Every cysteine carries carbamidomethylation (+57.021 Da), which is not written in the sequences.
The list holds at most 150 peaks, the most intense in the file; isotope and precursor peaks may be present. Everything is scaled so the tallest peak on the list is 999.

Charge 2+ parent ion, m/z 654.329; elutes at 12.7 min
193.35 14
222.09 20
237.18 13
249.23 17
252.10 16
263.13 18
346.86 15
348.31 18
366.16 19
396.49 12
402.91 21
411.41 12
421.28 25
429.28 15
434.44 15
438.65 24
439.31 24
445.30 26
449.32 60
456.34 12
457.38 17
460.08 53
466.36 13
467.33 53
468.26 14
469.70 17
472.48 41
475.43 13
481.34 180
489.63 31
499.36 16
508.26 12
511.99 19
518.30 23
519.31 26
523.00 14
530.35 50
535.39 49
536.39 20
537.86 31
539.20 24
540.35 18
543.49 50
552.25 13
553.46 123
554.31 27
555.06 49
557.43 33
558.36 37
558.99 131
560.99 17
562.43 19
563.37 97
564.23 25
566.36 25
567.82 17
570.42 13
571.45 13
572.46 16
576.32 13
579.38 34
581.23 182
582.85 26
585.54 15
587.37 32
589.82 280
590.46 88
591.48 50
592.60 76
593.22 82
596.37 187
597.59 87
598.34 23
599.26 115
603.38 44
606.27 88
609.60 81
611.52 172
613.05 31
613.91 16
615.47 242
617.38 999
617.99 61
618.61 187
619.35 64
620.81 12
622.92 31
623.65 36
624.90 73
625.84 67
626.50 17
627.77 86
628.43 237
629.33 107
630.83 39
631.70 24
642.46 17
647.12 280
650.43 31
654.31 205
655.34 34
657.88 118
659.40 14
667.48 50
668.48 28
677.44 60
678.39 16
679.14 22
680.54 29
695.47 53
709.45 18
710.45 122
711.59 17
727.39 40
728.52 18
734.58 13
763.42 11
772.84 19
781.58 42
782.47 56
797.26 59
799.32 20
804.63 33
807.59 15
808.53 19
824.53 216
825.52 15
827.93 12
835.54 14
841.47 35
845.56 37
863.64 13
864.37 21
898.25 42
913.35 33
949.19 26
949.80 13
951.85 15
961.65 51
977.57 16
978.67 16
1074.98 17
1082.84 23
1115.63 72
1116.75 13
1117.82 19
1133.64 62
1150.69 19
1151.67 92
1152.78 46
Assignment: ESLHNNPANRR, 99%
Modifications: none
Chemical formula: C52H86N22O18
Share of listed intensity explained: 17%
From protein: Voltage-dependent calcium channel gamma-3 subunit (Cacng3, Q9JJV5)
Neutral mass: 1306.643 Da
Ions assigned: 445.30 (y3), 727.39 (y6), 841.47 (y7), 589.82 (y10++), 467.33 (b4), 581.23 (b5), 1133.64 (b10), 596.37 (y5-NH3), 710.45 (y6-NH3), 449.32 (b4-H2O), 563.37 (b5-H2O), 677.44 (b6-H2O), 1115.63 (b10-H2O), 439.31 (a4), 468.26 (b4 isotope), 678.39 (b6-H2O isotope), 711.59 (y6-NH3 isotope), 728.52 (y6 isotope), 1116.75 (b10-H2O isotope)

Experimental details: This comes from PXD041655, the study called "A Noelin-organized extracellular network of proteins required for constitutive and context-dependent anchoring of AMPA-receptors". Organisms in this study: Mus musculus and Rattus norvegicus. The sample: method: Orbitrap Elite, nanoLC-MS/MS, CID top-10, positive; genotype: wild type; treatment: affinity purification with anti-GluA1-4 antibody mix. Enzyme used for proteolysis: trypsin. Ions fragmented via CID. Low-resolution MS/MS; allow 0.5 m/z on fragment masses.